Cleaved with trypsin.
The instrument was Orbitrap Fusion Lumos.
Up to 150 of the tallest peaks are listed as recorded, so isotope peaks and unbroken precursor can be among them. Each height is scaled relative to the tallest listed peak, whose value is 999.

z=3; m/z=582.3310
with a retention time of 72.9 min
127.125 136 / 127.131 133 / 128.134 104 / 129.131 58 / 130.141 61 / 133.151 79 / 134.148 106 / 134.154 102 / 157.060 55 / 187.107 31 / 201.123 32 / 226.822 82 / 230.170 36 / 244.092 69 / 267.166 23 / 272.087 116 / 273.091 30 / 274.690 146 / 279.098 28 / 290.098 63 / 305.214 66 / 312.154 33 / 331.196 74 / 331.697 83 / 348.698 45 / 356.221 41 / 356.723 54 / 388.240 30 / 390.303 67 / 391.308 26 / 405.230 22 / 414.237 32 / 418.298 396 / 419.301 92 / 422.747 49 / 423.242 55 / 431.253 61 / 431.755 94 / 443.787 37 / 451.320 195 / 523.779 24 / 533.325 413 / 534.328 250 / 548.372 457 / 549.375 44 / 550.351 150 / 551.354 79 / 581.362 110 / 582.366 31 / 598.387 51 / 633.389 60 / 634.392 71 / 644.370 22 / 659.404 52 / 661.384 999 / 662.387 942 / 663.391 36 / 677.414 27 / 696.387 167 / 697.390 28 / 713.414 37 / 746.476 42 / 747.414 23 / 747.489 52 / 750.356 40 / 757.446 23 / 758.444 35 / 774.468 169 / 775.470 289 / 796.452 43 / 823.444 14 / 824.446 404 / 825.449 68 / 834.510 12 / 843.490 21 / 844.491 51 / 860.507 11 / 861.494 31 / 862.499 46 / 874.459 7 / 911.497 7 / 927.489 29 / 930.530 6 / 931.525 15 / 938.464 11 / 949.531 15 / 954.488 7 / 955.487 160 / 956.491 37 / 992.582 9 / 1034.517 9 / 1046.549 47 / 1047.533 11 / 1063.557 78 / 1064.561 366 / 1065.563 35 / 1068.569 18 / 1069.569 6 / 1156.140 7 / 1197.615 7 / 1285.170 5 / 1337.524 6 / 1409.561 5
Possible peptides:
1) [+304.2071]-LYDQMLEPK[+304.2071] - 90%
2) [+304.2071]-LDYQMLEPK[+304.2071] - 10%
Calculated mass: 1743.9726 Da
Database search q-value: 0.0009
Precursor neutral mass: 1743.971 Da
Stretches of unproven order: Y2-D3
Fragment matches, taking the likeliest candidate:
reporter ion: 127.125
reporter ion: 127.131
reporter ion: 128.134
reporter ion: 129.131
reporter ion: 130.141
reporter ion: 133.151
reporter ion: 134.148
reporter ion: 134.154
y2²⁺: 274.690
tag ion: 305.214
a1: 390.303
a1 13C: 391.308
b1: 418.298
b1 13C: 419.301
y1: 451.320
y2: 548.372
y2 13C: 549.375
y3-H2O: 659.404
y3: 677.414
b3: 696.387
b3 13C: 697.390
a4: 796.452
b4: 824.446
b4 13C: 825.449
a5: 927.489
b5-NH3: 938.464
b5: 955.487
b5 13C: 956.491
b6: 1068.569
b6 13C: 1069.569
b7: 1197.615